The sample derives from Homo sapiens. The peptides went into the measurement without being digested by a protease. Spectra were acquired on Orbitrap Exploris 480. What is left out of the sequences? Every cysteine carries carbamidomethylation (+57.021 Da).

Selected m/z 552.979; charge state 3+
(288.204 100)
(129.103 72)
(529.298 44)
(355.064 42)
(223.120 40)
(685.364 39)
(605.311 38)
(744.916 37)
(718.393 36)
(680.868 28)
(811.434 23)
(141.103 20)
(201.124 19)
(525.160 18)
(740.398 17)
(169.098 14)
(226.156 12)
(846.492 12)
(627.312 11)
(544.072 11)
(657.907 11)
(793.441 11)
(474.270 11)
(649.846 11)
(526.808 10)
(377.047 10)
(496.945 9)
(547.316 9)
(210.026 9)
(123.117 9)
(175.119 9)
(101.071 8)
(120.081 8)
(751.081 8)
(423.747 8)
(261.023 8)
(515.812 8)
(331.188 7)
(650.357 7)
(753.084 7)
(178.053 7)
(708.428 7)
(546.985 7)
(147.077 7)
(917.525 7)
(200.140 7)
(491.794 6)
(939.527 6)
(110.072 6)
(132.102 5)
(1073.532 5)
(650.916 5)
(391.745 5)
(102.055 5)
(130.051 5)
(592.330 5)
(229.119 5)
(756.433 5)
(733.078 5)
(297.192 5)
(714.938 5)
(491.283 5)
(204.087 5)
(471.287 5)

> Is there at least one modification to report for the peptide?
No modification to report.

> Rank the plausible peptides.
* APKSQDLAKIMADIR, 0.99

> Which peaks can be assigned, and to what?
175.119 = y(1), 288.204 = y(2), 474.270 = y(4), 605.311 = y(5), 718.393 = y(6), 846.492 = y(7), 423.747 = y(7)^2+, 917.525 = y(8), 515.812 = y(9)^2+, 680.868 = y(12)^2+, 744.916 = y(13)^2+, 496.945 = y(13)^3+, 793.441 = y(14)^2+, 529.298 = y(14)^3+, 169.098 = b(2), 297.192 = b(3), 627.312 = b(6), 740.398 = b(7), 811.434 = b(8), 939.527 = b(9), 526.808 = b(10)^2+, 592.330 = b(11)^2+, 685.364 = b(13)^2+, 141.103 = a(2), 200.140 = internal AK, 201.124 = internal DL-CO, 226.156 = internal PK, 229.119 = internal DL, 101.071 = imm. Q